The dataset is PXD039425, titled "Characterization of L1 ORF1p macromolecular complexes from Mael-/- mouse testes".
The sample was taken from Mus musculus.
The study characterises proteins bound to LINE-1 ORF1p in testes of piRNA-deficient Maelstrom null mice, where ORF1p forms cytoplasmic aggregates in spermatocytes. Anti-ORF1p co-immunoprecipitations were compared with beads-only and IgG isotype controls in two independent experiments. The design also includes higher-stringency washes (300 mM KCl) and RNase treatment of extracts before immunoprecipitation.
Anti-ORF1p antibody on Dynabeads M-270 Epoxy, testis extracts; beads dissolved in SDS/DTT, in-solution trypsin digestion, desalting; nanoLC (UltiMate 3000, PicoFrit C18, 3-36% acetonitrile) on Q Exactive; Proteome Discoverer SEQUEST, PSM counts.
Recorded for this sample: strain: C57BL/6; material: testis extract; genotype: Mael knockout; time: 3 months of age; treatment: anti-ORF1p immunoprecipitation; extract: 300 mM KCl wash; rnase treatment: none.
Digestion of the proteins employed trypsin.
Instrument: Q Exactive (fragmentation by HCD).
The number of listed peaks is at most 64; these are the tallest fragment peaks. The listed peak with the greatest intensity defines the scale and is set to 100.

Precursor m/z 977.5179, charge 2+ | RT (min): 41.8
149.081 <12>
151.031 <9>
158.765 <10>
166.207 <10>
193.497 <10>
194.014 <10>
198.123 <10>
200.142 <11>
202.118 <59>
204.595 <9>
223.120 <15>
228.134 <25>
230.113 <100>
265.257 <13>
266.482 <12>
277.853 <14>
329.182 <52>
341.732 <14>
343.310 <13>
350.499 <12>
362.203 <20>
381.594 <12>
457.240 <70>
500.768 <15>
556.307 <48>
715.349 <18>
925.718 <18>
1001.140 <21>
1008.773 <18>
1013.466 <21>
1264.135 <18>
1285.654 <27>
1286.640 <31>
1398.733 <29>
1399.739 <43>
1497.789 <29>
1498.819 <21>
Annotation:
202.118 → a(2)
228.134 → int. VQ
230.113 → b(2)
329.182 → b(3)
362.203 → y(3)
457.240 → b(4)
556.307 → b(5)
1398.733 → y(13)
1399.739 → y(13) isotope
1497.789 → y(14)
First choice: [Carbamidomethyl]-TAVQVLSSGEVHDIVSQK [0.40]; else anything else [0.60]